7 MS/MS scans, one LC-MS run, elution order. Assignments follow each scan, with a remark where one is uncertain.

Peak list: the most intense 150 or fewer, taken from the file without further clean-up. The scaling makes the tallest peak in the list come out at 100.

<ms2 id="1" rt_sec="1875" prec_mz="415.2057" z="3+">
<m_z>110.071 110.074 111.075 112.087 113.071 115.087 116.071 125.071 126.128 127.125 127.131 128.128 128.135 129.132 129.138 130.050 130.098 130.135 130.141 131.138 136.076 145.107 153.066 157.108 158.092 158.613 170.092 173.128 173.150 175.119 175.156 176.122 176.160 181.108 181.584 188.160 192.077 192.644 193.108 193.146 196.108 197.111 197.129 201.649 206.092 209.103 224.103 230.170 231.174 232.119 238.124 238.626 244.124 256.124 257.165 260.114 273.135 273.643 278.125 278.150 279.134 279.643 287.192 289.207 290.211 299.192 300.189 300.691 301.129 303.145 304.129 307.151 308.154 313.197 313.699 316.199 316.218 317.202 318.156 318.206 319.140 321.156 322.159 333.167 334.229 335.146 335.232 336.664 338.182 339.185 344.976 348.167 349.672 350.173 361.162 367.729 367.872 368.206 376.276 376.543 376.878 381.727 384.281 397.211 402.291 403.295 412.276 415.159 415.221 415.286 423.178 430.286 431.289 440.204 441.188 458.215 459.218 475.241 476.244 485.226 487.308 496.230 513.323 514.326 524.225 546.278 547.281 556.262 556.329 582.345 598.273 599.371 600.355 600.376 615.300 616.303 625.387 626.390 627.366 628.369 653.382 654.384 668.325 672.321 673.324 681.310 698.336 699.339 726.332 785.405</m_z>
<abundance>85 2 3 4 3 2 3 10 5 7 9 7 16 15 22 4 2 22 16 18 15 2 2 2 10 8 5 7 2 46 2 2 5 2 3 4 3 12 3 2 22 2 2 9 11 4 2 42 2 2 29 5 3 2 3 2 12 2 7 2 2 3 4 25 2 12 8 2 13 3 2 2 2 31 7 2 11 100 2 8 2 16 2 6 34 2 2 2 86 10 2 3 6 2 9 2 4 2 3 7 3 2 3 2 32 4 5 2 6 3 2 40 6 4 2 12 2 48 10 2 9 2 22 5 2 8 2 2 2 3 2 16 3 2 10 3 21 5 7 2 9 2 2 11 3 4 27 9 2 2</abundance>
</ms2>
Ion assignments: 175.119 -> y1 +R | 338.182 -> y2 +Y | 475.241 -> y3 +H | 238.124 -> y3++ | 546.278 -> y4 +A | 273.643 -> y4++ | 317.202 -> b1 +[+229.1629]-S | 430.286 -> b2 +I | 698.336 -> b4 +TS[+79.9663] | 157.108 -> y1-H2O | 158.092 -> y1-NH3 | 321.156 -> y2-NH3 | 458.215 -> y3-NH3 | 615.300 -> y5-H3PO4 | 308.154 -> y5-H3PO4++ | 412.276 -> b2-H2O | 513.323 -> b3-H2O | 600.355 -> b4-H3PO4 | 289.207 -> a1 | 402.291 -> a2 | 181.108 -> AH-CO internal | 209.103 -> AH internal | 273.135 -> HY-CO internal | 301.129 -> HY internal | 110.071 -> Imm-H | 112.087 -> Imm-R-NH3 | 136.076 -> Imm-Y | 230.170 -> cleaved tag | 126.128 -> tag reporter | 127.125 -> tag reporter | 127.131 -> tag reporter | 128.128 -> tag reporter | 128.135 -> tag reporter | 129.132 -> tag reporter | 129.138 -> tag reporter | 130.135 -> tag reporter | 130.141 -> tag reporter | 131.138 -> tag reporter | 111.075 -> Imm-H M+1 | 176.122 -> y1 M+1 | 231.174 -> cleaved tag M+1 | 238.626 -> y3++ M+1 | 290.211 -> a1 M+1 | 318.206 -> b1 M+1 | 322.159 -> y2-NH3 M+1 | 339.185 -> y2 M+1 | 403.295 -> a2 M+1 | 431.289 -> b2 M+1 | 459.218 -> y3-NH3 M+1 | 476.244 -> y3 M+1 | 514.326 -> b3-H2O M+1 | 547.281 -> y4 M+1 | 616.303 -> y5-H3PO4 M+1 | 699.339 -> b4 M+1
Best hit: [+229.1629]-SITS[+79.9663]AHYR
Confidence in the match: 85%
Runners-up: [+229.1629]-SIT[+79.9663]SAHYR, probability 15%

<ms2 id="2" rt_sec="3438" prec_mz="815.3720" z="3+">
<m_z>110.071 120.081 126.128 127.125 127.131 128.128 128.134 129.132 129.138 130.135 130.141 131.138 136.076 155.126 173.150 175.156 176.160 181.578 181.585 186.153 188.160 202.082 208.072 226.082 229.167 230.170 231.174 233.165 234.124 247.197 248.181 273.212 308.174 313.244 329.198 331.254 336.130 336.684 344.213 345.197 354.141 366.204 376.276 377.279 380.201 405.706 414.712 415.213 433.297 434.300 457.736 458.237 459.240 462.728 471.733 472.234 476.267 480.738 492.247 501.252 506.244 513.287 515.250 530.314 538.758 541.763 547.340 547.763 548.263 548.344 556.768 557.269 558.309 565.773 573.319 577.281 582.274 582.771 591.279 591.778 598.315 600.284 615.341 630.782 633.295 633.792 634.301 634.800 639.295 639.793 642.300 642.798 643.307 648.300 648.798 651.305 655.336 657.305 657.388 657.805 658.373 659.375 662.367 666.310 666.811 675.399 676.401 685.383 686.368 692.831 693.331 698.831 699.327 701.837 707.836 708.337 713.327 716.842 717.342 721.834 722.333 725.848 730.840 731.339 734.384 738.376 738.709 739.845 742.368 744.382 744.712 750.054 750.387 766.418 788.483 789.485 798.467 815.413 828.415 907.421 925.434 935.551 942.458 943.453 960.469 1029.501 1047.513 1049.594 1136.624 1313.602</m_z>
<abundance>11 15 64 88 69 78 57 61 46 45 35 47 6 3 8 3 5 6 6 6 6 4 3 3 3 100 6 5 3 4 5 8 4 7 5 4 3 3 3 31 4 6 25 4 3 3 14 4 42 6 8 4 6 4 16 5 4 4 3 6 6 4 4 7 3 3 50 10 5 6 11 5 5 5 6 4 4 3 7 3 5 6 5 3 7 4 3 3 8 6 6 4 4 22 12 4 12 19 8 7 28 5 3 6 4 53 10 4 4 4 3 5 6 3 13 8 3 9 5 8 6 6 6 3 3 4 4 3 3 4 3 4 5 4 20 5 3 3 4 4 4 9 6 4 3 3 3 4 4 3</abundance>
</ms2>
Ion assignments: 376.276 -> y1 +K[+229.1629] | 433.297 -> y2 +G | 547.340 -> y3 +N | 675.399 -> y4 +Q | 788.483 -> y5 +I | 935.551 -> y6 +F | 1049.594 -> y7 +N | 345.197 -> b1 +[+229.1629]-D | 459.240 -> b2 +N | 615.341 -> b3 +R | 308.174 -> b3++ | 336.684 -> b4++ +G | 380.201 -> b5++ +S | 530.314 -> y3-NH3 | 657.388 -> y4-H2O | 658.373 -> y4-NH3 | 600.284 -> y8-NH3++ | 598.315 -> b3-NH3 | 655.336 -> b4-NH3 | 742.368 -> b5-NH3 | 828.415 -> b6-H3PO4 | 414.712 -> b6-H3PO4++ | 942.458 -> b7-H3PO4 | 471.733 -> b7-H3PO4++ | 515.250 -> b8-H3PO4++ | 565.773 -> b9-H3PO4++ | 202.082 -> NS internal | 120.081 -> Imm-F | 230.170 -> cleaved tag | 126.128 -> tag reporter | 127.125 -> tag reporter | 127.131 -> tag reporter | 128.128 -> tag reporter | 128.134 -> tag reporter | 129.132 -> tag reporter | 129.138 -> tag reporter | 130.135 -> tag reporter | 130.141 -> tag reporter | 131.138 -> tag reporter | 231.174 -> cleaved tag M+1 | 377.279 -> y1 M+1 | 415.213 -> b6-H3PO4++ M+1 | 434.300 -> y2 M+1 | 472.234 -> b7-H3PO4++ M+1 | 548.344 -> y3 M+1 | 659.375 -> y4-NH3 M+1 | 676.401 -> y4 M+1 | 789.485 -> y5 M+1 | 943.453 -> b7-H3PO4 M+1
Best hit: [+229.1629]-DNRGSS[+79.9663]NSTS[+79.9663]NFIQNGK[+229.1629]
Confidence in the match: 50%
Runners-up: [+229.1629]-DNRGSS[+79.9663]NST[+79.9663]SNFIQNGK[+229.1629], probability 35%; something unlisted, probability 15%

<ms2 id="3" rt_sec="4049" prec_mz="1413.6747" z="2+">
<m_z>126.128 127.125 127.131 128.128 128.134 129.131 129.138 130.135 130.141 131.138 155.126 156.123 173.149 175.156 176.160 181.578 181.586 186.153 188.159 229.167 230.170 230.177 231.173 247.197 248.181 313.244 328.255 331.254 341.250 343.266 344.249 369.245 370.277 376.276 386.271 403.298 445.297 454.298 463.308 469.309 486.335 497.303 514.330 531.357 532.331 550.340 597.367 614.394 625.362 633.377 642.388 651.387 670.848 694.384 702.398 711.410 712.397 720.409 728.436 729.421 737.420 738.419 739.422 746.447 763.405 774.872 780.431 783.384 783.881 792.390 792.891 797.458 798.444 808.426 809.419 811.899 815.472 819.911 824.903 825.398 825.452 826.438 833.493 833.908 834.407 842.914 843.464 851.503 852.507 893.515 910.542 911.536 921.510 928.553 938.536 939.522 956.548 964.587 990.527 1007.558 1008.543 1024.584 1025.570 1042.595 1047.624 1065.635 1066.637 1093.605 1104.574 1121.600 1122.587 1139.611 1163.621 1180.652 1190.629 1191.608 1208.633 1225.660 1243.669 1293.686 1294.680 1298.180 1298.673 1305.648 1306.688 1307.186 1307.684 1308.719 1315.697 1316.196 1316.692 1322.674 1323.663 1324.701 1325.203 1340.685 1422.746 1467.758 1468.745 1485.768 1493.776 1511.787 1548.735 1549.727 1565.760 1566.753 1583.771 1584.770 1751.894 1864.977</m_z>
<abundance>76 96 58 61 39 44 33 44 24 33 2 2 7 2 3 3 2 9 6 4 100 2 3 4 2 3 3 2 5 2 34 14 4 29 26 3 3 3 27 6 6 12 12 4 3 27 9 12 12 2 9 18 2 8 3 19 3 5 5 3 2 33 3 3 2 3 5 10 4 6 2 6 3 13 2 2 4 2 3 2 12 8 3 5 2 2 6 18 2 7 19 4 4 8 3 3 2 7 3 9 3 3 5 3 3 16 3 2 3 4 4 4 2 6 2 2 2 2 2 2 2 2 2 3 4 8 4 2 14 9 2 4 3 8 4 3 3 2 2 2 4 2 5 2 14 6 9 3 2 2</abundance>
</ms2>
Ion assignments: 376.276 -> y1 +K[+229.1629] | 463.308 -> y2 +S | 550.340 -> y3 +S | 651.387 -> y4 +T | 738.419 -> y5 +S | 851.503 -> y6 +L | 964.587 -> y7 +L | 386.271 -> b1 +[+229.1629]-R | 514.330 -> b2 +Q | 642.388 -> b3 +Q | 729.421 -> b4 +S | 843.464 -> b5 +N | 956.548 -> b6 +I | 445.297 -> y2-H2O | 532.331 -> y3-H2O | 633.377 -> y4-H2O | 720.409 -> y5-H2O | 833.493 -> y6-H2O | 1047.624 -> y8-H3PO4 | 497.303 -> b2-NH3 | 625.362 -> b3-NH3 | 711.410 -> b4-H2O | 712.397 -> b4-NH3 | 825.452 -> b5-H2O | 826.438 -> b5-NH3 | 938.536 -> b6-H2O | 939.522 -> b6-NH3 | 1025.570 -> b7-H3PO4 | 1139.611 -> b8-H3PO4 | 1340.685 -> b10-H3PO4 | 670.848 -> b10-H3PO4++ | 1468.745 -> b11-H3PO4 | 1583.771 -> b12-H3PO4 | 792.390 -> b12-H3PO4++ | 486.335 -> a2 | 614.394 -> a3 | 815.472 -> a5 | 928.553 -> a6 | 230.170 -> cleaved tag | 126.128 -> tag reporter | 127.125 -> tag reporter | 127.131 -> tag reporter | 128.128 -> tag reporter | 128.134 -> tag reporter | 129.131 -> tag reporter | 129.138 -> tag reporter | 130.135 -> tag reporter | 130.141 -> tag reporter | 131.138 -> tag reporter | 231.173 -> cleaved tag M+1 | 739.422 -> y5 M+1 | 792.891 -> b12-H3PO4++ M+1 | 852.507 -> y6 M+1 | 1584.770 -> b12-H3PO4 M+1
Best hit: [+229.1629]-RQQSNIS[+79.9663]NSNQDT[+79.9663]LLSTSSK[+229.1629]
Confidence in the match: 75%
Runners-up: [+229.1629]-RQQSNISNS[+79.9663]NQDT[+79.9663]LLSTSSK[+229.1629], probability 20%; [+229.1629]-RQQSNIS[+79.9663]NS[+79.9663]NQDTLLSTSSK[+229.1629], probability 5%

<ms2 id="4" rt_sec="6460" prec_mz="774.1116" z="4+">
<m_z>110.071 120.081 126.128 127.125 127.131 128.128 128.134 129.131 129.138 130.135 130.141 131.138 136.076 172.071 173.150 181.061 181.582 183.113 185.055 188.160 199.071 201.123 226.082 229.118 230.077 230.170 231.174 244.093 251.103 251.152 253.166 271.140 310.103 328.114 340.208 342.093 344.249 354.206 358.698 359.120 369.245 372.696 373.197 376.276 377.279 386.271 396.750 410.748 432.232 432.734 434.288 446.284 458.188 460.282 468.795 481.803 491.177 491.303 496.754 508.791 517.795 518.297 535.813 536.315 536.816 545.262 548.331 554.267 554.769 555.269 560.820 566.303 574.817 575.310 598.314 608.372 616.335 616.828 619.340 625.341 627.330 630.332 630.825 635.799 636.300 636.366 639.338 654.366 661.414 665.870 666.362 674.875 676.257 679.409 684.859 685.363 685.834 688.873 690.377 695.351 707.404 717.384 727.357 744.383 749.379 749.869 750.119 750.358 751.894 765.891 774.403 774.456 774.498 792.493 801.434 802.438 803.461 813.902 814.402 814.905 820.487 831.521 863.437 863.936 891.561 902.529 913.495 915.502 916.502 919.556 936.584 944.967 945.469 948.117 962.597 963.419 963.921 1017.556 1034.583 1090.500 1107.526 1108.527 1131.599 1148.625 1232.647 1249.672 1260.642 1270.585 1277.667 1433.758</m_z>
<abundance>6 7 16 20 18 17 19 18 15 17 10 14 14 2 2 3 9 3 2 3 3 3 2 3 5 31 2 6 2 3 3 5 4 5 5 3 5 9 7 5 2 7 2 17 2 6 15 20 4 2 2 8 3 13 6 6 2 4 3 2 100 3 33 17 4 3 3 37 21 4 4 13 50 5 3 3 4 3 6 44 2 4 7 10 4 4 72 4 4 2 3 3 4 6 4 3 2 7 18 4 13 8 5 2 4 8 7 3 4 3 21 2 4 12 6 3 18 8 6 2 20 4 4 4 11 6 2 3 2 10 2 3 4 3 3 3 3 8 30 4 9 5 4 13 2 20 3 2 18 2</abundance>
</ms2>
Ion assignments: 376.276 -> y1 +K[+229.1629] | 491.303 -> y2 +D | 654.366 -> y3 +Y | 801.434 -> y4 +F | 535.813 -> y6++ +IR | 386.271 -> b1 +[+229.1629]-R | 251.152 -> b2++ +D | 744.383 -> b4 +NE | 372.696 -> b4++ | 496.754 -> b6++ +FT | 1107.526 -> b7 +D | 554.267 -> b7++ | 1270.585 -> b8 +Y | 635.799 -> b8++ | 684.859 -> y9-H3PO4++ | 749.379 -> y10-H3PO4++ | 813.902 -> y11-H3PO4++ | 863.437 -> y12-H3PO4++ | 944.967 -> y13-H3PO4++ | 598.314 -> b3-NH3 | 727.357 -> b4-NH3 | 1090.500 -> b7-NH3 | 545.262 -> b7-H2O++ | 963.419 -> b14-H3PO4++ | 359.120 -> DNE internal | 120.081 -> Imm-F | 136.076 -> Imm-Y | 230.170 -> cleaved tag | 126.128 -> tag reporter | 127.125 -> tag reporter | 127.131 -> tag reporter | 128.128 -> tag reporter | 128.134 -> tag reporter | 129.131 -> tag reporter | 129.138 -> tag reporter | 130.135 -> tag reporter | 130.141 -> tag reporter | 131.138 -> tag reporter | 231.174 -> cleaved tag M+1 | 373.197 -> b4++ M+1 | 377.279 -> y1 M+1 | 536.315 -> y6++ M+1 | 536.816 -> y6++ M+2 | 554.769 -> b7++ M+1 | 555.269 -> b7++ M+2 | 636.300 -> b8++ M+1 | 685.363 -> y9-H3PO4++ M+1 | 802.438 -> y4 M+1 | 814.402 -> y11-H3PO4++ M+1 | 814.905 -> y11-H3PO4++ M+2 | 863.936 -> y12-H3PO4++ M+1 | 945.469 -> y13-H3PO4++ M+1 | 963.921 -> b14-H3PO4++ M+1 | 1108.527 -> b7 M+1
Best hit: [+229.1629]-RDNEFTDYVEENS[+79.9663]DIRFYDK[+229.1629]
Confidence in the match: 99%
Runners-up: -

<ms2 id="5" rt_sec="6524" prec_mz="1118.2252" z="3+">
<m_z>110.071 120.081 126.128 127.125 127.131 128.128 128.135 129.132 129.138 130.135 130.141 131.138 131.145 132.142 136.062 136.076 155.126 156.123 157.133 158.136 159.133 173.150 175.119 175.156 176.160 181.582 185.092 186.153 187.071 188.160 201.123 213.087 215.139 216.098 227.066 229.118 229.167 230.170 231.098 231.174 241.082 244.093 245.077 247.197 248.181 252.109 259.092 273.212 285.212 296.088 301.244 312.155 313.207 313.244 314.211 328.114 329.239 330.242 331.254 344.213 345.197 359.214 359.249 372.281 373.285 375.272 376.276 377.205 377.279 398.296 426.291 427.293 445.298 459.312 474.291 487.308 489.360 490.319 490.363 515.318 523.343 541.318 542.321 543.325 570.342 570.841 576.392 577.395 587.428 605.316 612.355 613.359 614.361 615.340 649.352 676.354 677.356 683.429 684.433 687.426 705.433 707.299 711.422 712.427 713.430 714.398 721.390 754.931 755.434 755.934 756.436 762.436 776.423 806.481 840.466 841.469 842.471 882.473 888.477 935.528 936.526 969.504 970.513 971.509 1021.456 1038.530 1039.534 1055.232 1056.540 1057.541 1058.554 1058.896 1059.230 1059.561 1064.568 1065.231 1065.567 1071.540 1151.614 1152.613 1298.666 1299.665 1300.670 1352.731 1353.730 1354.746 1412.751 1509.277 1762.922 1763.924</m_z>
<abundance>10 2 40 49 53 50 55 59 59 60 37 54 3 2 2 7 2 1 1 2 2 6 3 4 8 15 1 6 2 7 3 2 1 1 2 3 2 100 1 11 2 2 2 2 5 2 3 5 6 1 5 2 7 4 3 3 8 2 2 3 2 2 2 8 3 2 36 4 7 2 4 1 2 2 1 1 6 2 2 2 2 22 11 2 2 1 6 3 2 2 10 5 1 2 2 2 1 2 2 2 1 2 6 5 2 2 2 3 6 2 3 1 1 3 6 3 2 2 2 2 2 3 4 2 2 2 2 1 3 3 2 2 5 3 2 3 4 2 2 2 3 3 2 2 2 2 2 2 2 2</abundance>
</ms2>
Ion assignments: 376.276 -> y1 +K[+229.1629] | 489.360 -> y2 +I | 576.392 -> y3 +S | 705.433 -> y4 +E | 806.481 -> y5 +T | 935.528 -> y6 +E | 1064.568 -> y7 +E | 711.422 -> y8++ +K[+229.1629] | 754.931 -> y9++ +S | 377.205 -> b1 +[+229.1629]-M[+15.9949] | 605.316 -> b3 +ID | 676.354 -> b4 +A | 359.249 -> y1-NH3 | 687.426 -> y4-H2O | 344.213 -> y4-H2O++ | 426.291 -> b2-CH4SO | 541.318 -> b3-CH4SO | 612.355 -> b4-CH4SO | 840.466 -> b6-CH4SO | 969.504 -> b7-CH4SO | 230.170 -> cleaved tag | 126.128 -> tag reporter | 127.125 -> tag reporter | 127.131 -> tag reporter | 128.128 -> tag reporter | 128.135 -> tag reporter | 129.132 -> tag reporter | 129.138 -> tag reporter | 130.135 -> tag reporter | 130.141 -> tag reporter | 131.138 -> tag reporter | 131.145 -> tag reporter | 132.142 -> tag reporter M+1 | 231.174 -> cleaved tag M+1 | 377.279 -> y1 M+1 | 427.293 -> b2-CH4SO M+1 | 490.363 -> y2 M+1 | 542.321 -> b3-CH4SO M+1 | 543.325 -> b3-CH4SO M+2 | 577.395 -> y3 M+1 | 613.359 -> b4-CH4SO M+1 | 614.361 -> b4-CH4SO M+2 | 677.356 -> b4 M+1 | 841.469 -> b6-CH4SO M+1 | 842.471 -> b6-CH4SO M+2 | 936.526 -> y6 M+1
Best hit: [+229.1629]-M[+15.9949]IDAVEES[+79.9663]IEISSDSK[+229.1629]EETESIK[+229.1629]
Confidence in the match: 40%
Runners-up: [+229.1629]-M[+15.9949]IDAVEESIEIS[+79.9663]SDSK[+229.1629]EETESIK[+229.1629], probability 30%; [+229.1629]-M[+15.9949]IDAVEESIEISS[+79.9663]DSK[+229.1629]EETESIK[+229.1629], probability 25%

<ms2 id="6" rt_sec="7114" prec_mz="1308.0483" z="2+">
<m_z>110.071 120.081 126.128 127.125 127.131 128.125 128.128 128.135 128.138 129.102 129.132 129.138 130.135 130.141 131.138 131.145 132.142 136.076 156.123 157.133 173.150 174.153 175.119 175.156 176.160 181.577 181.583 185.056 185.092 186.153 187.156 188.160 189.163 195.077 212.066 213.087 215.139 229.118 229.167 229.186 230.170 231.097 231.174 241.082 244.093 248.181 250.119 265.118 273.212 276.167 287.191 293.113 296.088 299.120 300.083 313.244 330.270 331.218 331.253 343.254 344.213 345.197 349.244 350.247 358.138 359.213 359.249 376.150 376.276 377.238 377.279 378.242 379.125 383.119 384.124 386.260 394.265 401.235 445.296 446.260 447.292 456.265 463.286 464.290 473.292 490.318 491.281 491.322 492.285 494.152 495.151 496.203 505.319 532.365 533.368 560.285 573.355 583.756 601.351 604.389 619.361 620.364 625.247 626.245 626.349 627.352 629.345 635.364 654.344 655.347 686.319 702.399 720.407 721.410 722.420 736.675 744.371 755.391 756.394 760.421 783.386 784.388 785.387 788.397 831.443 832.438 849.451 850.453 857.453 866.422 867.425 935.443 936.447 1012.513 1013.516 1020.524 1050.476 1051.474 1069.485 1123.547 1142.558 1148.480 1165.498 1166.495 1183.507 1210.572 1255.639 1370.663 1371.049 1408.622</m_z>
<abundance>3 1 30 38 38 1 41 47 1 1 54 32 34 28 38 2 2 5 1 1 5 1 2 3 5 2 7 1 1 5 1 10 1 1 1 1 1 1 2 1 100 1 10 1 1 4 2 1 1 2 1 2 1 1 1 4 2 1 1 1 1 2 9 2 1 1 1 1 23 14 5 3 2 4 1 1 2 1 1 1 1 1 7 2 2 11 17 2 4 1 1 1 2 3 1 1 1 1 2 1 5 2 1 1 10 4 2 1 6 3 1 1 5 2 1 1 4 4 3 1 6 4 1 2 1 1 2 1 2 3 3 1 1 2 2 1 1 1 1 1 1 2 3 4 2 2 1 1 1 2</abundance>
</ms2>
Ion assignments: 376.276 -> y1 +K[+229.1629] | 490.318 -> y2 +N | 619.361 -> y3 +E | 720.407 -> y4 +T | 849.451 -> y5 +E | 1012.513 -> y6 +Y | 377.238 -> b1 +[+229.1629]-F | 491.281 -> b2 +N | 654.344 -> b3 +Y | 783.386 -> b4 +E | 359.249 -> y1-NH3 | 473.292 -> y2-NH3 | 601.351 -> y3-H2O | 702.399 -> y4-H2O | 831.443 -> y5-H2O | 1123.547 -> y7-H2O | 866.422 -> b5-H3PO4 | 349.244 -> a1 | 463.286 -> a2 | 626.349 -> a3 | 755.391 -> a4 | 120.081 -> Imm-F | 136.076 -> Imm-Y | 230.170 -> cleaved tag | 126.128 -> tag reporter | 127.125 -> tag reporter | 127.131 -> tag reporter | 128.125 -> tag reporter | 128.128 -> tag reporter | 128.135 -> tag reporter | 128.138 -> tag reporter | 129.132 -> tag reporter | 129.138 -> tag reporter | 130.135 -> tag reporter | 130.141 -> tag reporter | 131.138 -> tag reporter | 131.145 -> tag reporter | 132.142 -> tag reporter M+1 | 231.174 -> cleaved tag M+1 | 350.247 -> a1 M+1 | 377.279 -> y1 M+1 | 378.242 -> b1 M+1 | 464.290 -> a2 M+1 | 491.322 -> y2 M+1 | 492.285 -> b2 M+1 | 620.364 -> y3 M+1 | 627.352 -> a3 M+1 | 655.347 -> b3 M+1 | 721.410 -> y4 M+1 | 756.394 -> a4 M+1 | 784.388 -> b4 M+1 | 785.387 -> b4 M+2 | 850.453 -> y5 M+1 | 867.425 -> b5-H3PO4 M+1 | 1013.516 -> y6 M+1
Best hit: [+229.1629]-FNYET[+79.9663]S[+79.9663]DDLEYETENK[+229.1629]
Confidence in the match: 95%
Runners-up: -

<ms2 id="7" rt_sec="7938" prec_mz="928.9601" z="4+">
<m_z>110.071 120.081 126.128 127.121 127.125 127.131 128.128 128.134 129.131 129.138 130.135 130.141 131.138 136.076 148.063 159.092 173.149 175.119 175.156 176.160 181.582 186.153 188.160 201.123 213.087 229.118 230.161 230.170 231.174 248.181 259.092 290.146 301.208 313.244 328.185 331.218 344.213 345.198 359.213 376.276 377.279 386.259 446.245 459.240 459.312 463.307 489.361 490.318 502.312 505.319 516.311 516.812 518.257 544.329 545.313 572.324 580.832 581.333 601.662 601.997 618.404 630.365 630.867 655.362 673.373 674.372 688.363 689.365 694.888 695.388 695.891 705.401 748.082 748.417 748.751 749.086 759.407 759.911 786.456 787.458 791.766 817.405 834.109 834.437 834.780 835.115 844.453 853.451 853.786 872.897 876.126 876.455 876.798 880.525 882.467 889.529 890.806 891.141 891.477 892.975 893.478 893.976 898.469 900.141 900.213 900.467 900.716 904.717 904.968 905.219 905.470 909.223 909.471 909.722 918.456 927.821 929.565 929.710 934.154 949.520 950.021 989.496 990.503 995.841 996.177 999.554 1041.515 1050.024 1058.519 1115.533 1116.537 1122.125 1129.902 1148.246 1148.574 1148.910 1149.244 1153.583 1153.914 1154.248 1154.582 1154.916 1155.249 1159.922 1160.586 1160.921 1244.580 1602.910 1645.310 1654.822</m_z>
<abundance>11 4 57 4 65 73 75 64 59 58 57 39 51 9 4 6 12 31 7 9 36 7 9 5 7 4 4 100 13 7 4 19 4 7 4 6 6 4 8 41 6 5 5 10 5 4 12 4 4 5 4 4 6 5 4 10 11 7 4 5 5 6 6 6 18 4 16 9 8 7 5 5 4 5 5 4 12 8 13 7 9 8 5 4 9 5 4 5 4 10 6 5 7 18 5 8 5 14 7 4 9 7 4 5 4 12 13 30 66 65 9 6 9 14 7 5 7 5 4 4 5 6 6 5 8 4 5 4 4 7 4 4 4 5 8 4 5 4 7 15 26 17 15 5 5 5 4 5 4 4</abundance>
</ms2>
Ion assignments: 175.119 -> y1 +R | 290.146 -> y2 +D | 518.257 -> y4 +VE | 688.363 -> y6 +GI | 817.405 -> y7 +E | 918.456 -> y8 +T | 989.496 -> y9 +A | 359.213 -> b1 +[+229.1629]-E | 446.245 -> b2 +S | 545.313 -> b3 +V | 516.311 -> b5++ +K[+229.1629]E | 580.832 -> b6++ +E | 630.365 -> b7++ +V | 694.888 -> b8++ +E | 759.407 -> b9++ +E | 748.082 -> b15+++ | 834.109 -> b17+++ +EE | 1058.519 -> y10-H3PO4 | 1115.533 -> y11-H3PO4 | 1244.580 -> y12-H3PO4 | 572.324 -> b6-NH3++ | 892.975 -> b11-NH3++ | 949.520 -> b12-NH3++ | 331.218 -> a1 | 230.170 -> cleaved tag | 126.128 -> tag reporter | 127.121 -> tag reporter | 127.125 -> tag reporter | 127.131 -> tag reporter | 128.128 -> tag reporter | 128.134 -> tag reporter | 129.131 -> tag reporter | 129.138 -> tag reporter | 130.135 -> tag reporter | 130.141 -> tag reporter | 131.138 -> tag reporter | 231.174 -> cleaved tag M+1 | 516.812 -> b5++ M+1 | 581.333 -> b6++ M+1 | 630.867 -> b7++ M+1 | 689.365 -> y6 M+1 | 695.388 -> b8++ M+1 | 695.891 -> b8++ M+2 | 748.417 -> b15+++ M+1 | 748.751 -> b15+++ M+2 | 749.086 -> b15+++ M+3 | 759.911 -> b9++ M+1 | 834.437 -> b17+++ M+1 | 950.021 -> b12-NH3++ M+1 | 990.503 -> y9 M+1 | 1116.537 -> y11-H3PO4 M+1
Best hit: [+229.1629]-ESVK[+229.1629]EEVEEQRLVVEEEGS[+79.9663]ATEGIVEDR
Confidence in the match: 98%
Runners-up: -

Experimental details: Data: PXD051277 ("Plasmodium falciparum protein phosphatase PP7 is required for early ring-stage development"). The biological material was derived from Plasmodium falciparum 3D7. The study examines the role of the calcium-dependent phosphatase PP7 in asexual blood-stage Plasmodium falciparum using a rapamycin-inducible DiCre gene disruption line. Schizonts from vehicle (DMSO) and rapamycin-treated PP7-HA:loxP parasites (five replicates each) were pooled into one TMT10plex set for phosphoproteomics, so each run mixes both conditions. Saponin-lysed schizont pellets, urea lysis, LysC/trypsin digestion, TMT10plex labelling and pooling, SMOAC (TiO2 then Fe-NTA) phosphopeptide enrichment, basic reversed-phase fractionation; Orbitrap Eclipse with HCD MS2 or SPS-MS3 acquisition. Experimental condition: strain: 3D7 DiCre PP7-HA:loxP; material: schizonts (saponin-lysed parasite pellet); medium: RPMI 1640 with Albumax II in human erythrocytes; extract: SMOAC phosphopeptide enrichment, basic reversed-phase fractionation; tmt channels: vehicle (DMSO) vs rapamycin-induced PP7 disruption, 5 each; fraction: fraction 4. Peptides were generated by digestion with trypsin. Setup: Orbitrap Eclipse, HCD.